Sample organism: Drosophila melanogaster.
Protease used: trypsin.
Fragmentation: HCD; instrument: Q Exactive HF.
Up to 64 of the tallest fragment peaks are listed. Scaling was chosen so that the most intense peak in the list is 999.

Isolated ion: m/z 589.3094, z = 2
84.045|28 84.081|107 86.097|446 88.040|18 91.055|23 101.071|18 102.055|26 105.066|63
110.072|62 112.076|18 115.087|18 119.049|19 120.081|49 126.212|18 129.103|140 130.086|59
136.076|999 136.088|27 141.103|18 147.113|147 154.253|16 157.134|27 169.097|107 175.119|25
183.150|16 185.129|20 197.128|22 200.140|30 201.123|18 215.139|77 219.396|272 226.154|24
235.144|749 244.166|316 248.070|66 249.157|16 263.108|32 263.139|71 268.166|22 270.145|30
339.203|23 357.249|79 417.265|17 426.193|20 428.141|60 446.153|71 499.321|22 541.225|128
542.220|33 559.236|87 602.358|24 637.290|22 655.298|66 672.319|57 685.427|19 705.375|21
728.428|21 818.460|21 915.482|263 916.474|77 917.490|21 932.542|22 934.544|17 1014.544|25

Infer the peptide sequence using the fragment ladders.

Precursor: m/z 589.3094; charge: 2+; neutral mass: 1176.604 Da.

y series, read from the C-terminus, starting from water plus a proton (19.018):
y1 147.113: +128.095 = K
y2 244.166: +97.053 = P
y3 357.249: +113.083 = L/I
y 685.427: +328.178 = residues left unassigned
y 915.482: +230.055 = a mass that would fit D + D
y 1014.544: +99.062 = V
From the last y ion to the intact peptide (MH+): 163.07 = Y

Result: YV[230.055 Da][328.178 Da]LPK, incomplete where a mass is shown. I and L are not distinguished.

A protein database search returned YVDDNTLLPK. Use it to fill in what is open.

- DD: calculated 230.054, observed 230.055
- NTL: calculated 328.175, observed 328.178
Its calculated mass is 1176.603 Da, and the precursor gives 1176.604.

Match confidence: firm, 99%
Peaks accounted for: 84.081 (imm(K-NH3)), 86.097 (imm(L/I)), 88.040 (imm(D)), 129.103 (y1-H2O), 130.086 (y1-NH3), 136.076 (imm(Y)), 147.113 (y1), 197.128 (TL-H2O internal), 215.139 (TL internal), 226.154 (y2-H2O), 235.144 (a2), 244.166 (y2), 263.139 (b2), 357.249 (y3), 446.153 (DDNT internal), 685.427 (y6), 915.482 (y8), 1014.544 (y9)